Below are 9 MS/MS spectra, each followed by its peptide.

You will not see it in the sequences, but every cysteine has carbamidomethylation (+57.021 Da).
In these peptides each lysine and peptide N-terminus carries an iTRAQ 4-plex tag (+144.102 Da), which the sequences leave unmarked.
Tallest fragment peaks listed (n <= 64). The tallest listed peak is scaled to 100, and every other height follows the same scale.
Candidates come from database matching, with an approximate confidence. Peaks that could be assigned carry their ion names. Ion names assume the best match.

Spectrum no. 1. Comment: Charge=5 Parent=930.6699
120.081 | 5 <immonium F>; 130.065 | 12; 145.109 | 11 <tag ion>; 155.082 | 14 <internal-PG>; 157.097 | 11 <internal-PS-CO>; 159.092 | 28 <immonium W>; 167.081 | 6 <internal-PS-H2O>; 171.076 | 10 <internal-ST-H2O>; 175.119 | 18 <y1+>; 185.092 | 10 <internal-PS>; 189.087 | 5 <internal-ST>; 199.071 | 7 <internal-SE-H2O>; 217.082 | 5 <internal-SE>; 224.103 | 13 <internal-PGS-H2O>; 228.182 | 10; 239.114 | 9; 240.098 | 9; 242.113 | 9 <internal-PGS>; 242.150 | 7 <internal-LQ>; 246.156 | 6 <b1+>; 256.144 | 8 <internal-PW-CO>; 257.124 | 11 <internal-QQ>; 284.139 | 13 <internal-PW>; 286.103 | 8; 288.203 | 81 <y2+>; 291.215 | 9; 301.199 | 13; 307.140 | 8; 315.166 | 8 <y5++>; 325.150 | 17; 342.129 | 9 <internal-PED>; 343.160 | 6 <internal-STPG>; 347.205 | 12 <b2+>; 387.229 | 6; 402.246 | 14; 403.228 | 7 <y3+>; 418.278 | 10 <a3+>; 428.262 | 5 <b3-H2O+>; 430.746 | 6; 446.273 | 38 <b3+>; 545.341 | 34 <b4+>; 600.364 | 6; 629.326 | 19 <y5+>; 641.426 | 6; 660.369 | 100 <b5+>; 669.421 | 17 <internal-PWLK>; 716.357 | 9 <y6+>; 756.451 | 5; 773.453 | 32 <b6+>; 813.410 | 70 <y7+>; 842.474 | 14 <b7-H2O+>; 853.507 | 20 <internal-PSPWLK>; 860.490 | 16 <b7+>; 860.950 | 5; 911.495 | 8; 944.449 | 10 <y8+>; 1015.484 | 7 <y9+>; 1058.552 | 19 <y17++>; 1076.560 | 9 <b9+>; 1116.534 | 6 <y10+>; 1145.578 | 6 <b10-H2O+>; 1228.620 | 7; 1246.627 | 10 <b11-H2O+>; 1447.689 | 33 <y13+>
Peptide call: TTVVDLSSESTLQQWSTPGSTPSPWLKPSFTAMPSPEDLR 0.90
Precursor mass error: -2.6 ppm
Bonds covered: 19 of 39

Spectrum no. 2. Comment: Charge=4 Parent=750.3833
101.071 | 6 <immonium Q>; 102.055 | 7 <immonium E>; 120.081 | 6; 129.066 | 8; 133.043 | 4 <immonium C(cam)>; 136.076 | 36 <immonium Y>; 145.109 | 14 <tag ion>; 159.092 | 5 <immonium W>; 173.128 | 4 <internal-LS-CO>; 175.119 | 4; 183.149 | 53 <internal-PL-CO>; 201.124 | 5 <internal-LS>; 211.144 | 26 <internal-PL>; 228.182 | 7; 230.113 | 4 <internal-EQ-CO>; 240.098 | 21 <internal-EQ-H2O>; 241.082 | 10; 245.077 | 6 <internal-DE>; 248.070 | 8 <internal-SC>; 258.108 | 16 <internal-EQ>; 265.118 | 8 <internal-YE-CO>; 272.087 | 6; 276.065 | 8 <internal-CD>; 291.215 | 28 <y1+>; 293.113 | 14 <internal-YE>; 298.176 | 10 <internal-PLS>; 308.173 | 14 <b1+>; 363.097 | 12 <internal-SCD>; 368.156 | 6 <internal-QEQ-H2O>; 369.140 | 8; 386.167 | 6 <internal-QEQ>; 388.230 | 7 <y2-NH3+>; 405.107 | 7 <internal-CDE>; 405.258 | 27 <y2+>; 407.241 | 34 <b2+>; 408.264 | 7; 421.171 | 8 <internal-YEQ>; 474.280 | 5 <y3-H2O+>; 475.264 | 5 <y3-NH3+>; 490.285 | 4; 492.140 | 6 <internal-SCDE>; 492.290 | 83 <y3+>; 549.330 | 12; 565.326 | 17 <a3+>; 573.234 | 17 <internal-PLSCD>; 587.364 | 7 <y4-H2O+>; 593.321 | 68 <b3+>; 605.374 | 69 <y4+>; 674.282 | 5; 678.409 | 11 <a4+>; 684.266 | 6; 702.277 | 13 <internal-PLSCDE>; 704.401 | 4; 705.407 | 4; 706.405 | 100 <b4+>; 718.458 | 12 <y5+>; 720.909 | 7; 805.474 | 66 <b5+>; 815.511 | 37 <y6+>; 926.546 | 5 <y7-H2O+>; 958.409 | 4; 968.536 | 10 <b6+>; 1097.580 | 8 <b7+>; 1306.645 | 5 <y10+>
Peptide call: YVWLVYEQEQPLSCDEPILSNK 0.99
Precursor mass error: +0.1 ppm
Bonds covered: 14 of 21

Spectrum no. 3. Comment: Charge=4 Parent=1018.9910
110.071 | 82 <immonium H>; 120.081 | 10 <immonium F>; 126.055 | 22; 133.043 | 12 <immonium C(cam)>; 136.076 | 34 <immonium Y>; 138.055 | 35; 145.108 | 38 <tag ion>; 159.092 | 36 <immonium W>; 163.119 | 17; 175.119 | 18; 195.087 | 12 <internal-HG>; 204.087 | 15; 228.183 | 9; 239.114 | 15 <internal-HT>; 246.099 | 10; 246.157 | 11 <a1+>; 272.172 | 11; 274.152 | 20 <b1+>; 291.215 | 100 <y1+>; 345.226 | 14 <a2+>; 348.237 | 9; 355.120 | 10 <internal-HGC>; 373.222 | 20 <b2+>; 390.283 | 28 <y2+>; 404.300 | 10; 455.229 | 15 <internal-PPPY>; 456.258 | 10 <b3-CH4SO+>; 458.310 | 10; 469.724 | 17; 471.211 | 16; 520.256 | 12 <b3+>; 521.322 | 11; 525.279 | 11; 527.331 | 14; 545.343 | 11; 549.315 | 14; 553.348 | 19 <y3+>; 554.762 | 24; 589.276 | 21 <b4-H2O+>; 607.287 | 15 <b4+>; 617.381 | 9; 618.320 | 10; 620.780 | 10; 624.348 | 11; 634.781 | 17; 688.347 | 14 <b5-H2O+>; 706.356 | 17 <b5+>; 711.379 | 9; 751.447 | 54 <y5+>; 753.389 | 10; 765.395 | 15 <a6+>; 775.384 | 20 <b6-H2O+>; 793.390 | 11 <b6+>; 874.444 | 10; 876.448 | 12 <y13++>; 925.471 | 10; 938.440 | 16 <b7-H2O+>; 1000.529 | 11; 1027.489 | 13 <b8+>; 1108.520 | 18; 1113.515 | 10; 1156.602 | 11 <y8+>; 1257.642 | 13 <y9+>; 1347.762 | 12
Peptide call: EVM[Oxidation]SVSYASTNLEWLHGCPPPYHTFEEPTYVK 0.90
Precursor mass error: +2.0 ppm
Bonds covered: 14 of 31

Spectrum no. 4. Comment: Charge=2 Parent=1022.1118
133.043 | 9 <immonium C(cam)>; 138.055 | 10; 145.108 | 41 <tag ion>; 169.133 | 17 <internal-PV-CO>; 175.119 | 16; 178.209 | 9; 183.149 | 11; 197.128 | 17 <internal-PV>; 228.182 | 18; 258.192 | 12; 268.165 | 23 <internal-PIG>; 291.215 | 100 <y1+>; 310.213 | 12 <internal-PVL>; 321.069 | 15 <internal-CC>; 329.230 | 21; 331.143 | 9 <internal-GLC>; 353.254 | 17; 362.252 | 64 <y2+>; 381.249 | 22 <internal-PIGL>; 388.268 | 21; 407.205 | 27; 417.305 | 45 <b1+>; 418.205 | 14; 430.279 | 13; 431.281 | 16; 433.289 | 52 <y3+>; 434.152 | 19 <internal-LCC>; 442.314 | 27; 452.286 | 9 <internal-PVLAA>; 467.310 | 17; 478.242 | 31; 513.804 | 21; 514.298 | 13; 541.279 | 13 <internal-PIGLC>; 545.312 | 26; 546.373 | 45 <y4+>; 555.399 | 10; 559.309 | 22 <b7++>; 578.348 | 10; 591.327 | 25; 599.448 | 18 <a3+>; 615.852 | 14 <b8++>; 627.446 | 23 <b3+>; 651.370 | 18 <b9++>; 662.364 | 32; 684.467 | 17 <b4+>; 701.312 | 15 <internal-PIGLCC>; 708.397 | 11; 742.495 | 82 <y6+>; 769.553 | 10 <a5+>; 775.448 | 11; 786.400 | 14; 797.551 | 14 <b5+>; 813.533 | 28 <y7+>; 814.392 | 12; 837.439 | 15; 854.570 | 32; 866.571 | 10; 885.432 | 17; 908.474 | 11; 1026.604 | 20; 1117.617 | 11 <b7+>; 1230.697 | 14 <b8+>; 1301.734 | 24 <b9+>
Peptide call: KPIGLCCIAPVLAAK 0.99
Precursor mass error: -0.9 ppm
Bonds covered: 11 of 14

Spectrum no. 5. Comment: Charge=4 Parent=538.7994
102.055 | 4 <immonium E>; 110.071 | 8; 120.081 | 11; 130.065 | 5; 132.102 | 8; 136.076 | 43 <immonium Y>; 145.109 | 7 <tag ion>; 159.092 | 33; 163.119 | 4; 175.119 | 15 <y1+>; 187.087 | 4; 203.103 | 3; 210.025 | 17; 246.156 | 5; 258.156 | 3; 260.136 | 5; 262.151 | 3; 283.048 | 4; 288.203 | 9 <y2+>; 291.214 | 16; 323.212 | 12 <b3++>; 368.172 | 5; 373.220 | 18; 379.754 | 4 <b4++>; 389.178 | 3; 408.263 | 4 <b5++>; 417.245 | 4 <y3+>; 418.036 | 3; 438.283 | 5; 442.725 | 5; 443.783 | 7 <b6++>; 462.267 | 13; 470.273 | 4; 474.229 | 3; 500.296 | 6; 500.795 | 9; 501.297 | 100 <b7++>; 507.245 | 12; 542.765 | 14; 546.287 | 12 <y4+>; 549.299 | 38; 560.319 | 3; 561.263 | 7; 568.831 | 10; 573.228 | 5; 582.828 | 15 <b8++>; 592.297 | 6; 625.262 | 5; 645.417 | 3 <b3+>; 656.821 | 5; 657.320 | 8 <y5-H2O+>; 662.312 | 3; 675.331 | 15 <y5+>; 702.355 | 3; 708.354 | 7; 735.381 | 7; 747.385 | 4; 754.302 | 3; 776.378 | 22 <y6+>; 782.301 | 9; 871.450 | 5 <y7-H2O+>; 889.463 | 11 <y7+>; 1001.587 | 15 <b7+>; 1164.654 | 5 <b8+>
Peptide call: LKDLGADYVLTEEELR 0.98
Precursor mass error: +0.8 ppm
Bonds covered: 13 of 15

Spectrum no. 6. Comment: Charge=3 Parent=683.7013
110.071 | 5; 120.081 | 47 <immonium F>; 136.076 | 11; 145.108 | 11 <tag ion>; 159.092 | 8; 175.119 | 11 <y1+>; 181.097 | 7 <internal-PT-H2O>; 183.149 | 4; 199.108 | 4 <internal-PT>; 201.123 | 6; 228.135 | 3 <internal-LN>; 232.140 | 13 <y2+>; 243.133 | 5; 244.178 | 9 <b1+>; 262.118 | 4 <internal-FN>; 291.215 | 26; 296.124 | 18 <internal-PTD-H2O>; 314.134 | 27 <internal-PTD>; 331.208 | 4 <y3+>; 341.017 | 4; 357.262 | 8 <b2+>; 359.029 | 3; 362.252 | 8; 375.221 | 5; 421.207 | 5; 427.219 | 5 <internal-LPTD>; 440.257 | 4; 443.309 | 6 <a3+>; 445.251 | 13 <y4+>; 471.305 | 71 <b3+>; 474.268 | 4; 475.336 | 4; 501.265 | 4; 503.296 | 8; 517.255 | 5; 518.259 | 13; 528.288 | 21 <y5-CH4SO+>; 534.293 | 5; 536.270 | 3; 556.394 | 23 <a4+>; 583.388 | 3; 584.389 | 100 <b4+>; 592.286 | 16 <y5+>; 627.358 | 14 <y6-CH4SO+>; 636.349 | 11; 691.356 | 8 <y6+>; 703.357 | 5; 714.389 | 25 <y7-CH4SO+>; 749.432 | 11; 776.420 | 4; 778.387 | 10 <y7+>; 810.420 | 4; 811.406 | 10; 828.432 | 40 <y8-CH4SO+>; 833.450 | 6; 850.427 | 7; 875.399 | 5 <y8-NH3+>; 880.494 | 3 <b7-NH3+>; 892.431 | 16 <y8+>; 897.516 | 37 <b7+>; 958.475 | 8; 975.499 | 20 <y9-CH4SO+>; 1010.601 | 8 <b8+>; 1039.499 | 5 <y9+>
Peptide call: VLNLPTDLFNSVM[Oxidation]NVGR 0.99
Precursor mass error: -1.3 ppm
Bonds covered: 14 of 16

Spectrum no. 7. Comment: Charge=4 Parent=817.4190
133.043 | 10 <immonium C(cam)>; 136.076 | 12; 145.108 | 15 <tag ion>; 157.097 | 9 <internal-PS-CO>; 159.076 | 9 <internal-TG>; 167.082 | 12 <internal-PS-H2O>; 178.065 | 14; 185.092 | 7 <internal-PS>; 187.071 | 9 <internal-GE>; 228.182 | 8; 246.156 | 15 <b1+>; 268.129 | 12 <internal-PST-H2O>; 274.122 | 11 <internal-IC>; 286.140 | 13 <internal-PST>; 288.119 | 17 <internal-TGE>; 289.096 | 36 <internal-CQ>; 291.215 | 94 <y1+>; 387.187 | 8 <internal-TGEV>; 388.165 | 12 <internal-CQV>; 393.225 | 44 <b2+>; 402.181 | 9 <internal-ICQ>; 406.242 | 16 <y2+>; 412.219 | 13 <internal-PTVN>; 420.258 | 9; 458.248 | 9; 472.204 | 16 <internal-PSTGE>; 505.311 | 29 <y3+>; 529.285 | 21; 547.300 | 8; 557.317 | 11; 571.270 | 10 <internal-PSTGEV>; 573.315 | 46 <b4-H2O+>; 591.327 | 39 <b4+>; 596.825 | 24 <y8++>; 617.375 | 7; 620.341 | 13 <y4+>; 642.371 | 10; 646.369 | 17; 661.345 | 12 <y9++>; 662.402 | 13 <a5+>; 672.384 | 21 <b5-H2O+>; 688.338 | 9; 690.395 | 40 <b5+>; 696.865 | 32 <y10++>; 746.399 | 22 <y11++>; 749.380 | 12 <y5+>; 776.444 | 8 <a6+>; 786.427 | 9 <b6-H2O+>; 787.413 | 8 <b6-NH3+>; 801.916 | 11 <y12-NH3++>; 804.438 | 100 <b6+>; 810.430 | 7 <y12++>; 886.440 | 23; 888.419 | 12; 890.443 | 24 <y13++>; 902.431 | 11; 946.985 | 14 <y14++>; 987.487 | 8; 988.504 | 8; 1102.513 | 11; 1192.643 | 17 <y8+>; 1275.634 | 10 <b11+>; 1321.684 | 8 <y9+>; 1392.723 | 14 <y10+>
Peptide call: TFPTVNPSTGEVICQVAEGNKEDVDK 0.99
Precursor mass error: -1.0 ppm
Bonds covered: 18 of 25

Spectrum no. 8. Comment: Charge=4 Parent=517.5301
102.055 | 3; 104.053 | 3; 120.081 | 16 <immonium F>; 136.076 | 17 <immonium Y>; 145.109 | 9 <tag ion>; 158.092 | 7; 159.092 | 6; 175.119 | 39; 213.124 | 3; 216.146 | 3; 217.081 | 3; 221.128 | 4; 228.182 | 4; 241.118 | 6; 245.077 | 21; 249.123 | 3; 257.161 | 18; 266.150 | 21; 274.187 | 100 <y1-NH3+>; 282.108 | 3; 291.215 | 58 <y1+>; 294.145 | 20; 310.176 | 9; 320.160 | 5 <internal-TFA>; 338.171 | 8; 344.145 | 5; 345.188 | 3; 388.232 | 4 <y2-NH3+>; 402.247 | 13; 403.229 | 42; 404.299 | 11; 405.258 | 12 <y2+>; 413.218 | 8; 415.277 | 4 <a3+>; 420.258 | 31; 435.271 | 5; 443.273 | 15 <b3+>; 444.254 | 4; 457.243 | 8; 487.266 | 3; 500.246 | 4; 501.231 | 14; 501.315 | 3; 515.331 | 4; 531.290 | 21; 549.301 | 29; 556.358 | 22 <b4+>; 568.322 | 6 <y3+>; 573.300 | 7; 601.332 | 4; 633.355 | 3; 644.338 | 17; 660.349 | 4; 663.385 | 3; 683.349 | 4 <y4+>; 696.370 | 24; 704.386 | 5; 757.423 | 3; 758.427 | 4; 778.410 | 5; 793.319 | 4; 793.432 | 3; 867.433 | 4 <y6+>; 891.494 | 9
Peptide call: QGLLPLTFADPSDYNK 0.90
Precursor mass error: -0.7 ppm
Bonds covered: 7 of 15

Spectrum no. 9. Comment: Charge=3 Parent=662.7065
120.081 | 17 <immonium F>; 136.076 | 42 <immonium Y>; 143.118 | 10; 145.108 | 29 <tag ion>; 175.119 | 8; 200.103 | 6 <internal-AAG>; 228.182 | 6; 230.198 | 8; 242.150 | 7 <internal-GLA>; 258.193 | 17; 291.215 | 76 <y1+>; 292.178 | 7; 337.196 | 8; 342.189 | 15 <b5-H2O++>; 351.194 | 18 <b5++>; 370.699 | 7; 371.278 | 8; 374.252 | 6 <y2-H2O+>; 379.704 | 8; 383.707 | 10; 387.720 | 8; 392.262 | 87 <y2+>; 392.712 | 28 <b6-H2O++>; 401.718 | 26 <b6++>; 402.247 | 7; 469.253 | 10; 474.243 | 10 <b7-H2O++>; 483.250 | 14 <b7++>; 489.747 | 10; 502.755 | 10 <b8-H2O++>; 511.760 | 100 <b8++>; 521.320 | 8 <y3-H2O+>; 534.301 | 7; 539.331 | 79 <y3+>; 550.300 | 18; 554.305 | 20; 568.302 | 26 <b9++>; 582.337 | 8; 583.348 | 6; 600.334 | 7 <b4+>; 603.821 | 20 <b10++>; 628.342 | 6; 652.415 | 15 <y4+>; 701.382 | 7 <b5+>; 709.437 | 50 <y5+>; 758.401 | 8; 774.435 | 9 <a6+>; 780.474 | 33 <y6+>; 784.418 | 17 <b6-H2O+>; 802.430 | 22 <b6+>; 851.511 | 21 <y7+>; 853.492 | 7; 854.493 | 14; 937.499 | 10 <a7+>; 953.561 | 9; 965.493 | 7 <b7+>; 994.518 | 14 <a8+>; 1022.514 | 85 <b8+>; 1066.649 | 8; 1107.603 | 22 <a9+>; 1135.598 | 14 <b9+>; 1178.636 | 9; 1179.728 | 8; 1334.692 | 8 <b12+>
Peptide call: RANNTTYGLAAGLFTK 0.99
Precursor mass error: +1.9 ppm
Bonds covered: 12 of 15

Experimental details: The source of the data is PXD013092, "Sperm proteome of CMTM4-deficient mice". Sample organism: Mus musculus. The sample: material: sperm; itraq mix: Cmtm4 knockout and wild type. The digestion used trypsin. Recorded on Q Exactive.